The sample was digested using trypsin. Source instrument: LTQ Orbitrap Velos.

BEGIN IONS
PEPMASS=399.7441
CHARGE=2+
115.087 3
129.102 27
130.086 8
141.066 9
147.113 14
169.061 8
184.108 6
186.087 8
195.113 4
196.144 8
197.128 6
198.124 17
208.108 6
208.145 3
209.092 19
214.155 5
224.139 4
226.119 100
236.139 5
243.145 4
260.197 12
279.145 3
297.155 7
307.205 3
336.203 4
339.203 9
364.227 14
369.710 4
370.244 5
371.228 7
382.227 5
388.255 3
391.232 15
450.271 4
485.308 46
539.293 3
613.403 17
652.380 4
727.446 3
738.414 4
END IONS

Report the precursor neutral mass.
That works out to 797.474 Da: (m/z − 1.00728) × 2.

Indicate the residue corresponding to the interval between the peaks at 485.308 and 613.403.
The residue mass of lysine (K) is 128.095, which matches the gap of 128.095.

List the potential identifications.
ANKPQIK
Confidence in the match: confident, 99%
Close rivals: n/a

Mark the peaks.
485.308 -> y(4) | 129.102 -> y(1)-H2O | 613.403 -> y(5) | 391.232 -> prec-NH3^2 | 147.113 -> y(1) | 364.227 -> y(6)^2 | 260.197 -> y(2) | 339.203 -> int. PQI | 169.061 -> b(2)-NH3 | 186.087 -> b(2) | 130.086 -> y(1)-NH3 | 371.228 -> y(3)-NH3 | 297.155 -> b(3)-NH3 | 370.244 -> y(3)-H2O | 652.380 -> b(6) | 307.205 -> y(5)^2 | 388.255 -> y(3) | 727.446 -> y(6) | 539.293 -> b(5)

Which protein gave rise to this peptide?
ZMYM2-like/QRICH1 C-terminal domain-containing protein (MGAL_10B069253, A0A8B6C321), residues 303 to 309 (other genes whose proteins hold it: 1).